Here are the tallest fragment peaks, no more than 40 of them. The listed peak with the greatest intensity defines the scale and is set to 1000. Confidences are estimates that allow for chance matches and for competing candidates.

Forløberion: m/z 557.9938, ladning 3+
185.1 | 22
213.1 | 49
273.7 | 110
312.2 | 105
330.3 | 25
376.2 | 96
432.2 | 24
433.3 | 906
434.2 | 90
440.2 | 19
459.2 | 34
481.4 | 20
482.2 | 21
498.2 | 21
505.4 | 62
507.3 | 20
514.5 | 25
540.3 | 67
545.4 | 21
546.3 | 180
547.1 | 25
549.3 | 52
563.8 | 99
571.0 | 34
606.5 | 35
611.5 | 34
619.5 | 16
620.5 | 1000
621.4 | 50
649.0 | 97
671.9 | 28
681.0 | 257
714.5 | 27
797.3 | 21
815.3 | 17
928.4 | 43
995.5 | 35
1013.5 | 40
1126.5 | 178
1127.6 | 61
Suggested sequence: LVVPATQC(cam)GSLIGK(tmt) - confident, 99%
PTMs: carbamidomethylation on C8 and a TMT 6/10/11-plex tag on K14 | Calculated monoisotopic mass: 1670.9592 Da | Mass error: +0.2 ppm | Matched intensity: 85% | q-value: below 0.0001 | Organism: Homo sapiens | Order not shown by the fragments: L1-V2, P4-Q7, C8-S10
Peak assignments:
- a2+, 185.1
- b2+, 213.1
- y3++, 273.7
- b3+, 312.2
- y4++, 330.3
- y1+, 376.2
- y2+, 433.3
- y2+ M+1, 434.2
- y7++, 482.2
- b10-H2O++, 498.2
- b10++, 507.3
- y3+, 546.3
- b11++, 563.8
- b12++, 620.5
- b13++, 649.0
- y11-H2O++, 671.9
- y11++, 681.0
- b10-H2O+, 995.5
- b10+, 1013.5
- b11+, 1126.5
- b11+ M+1, 1127.6

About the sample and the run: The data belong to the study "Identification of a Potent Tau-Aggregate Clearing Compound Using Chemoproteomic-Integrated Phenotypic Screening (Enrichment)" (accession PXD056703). The sample was sourced from Homo sapiens. Recorded for this sample: strain: SH-SY5Y; material: cell lysate; extract: streptavidin enrichment of probe-labelled proteins. The peptides result from digestion with trypsin. Run on Orbitrap Fusion Lumos, fragmented with CID. The fragment scans are low resolution (about ±0.5 m/z).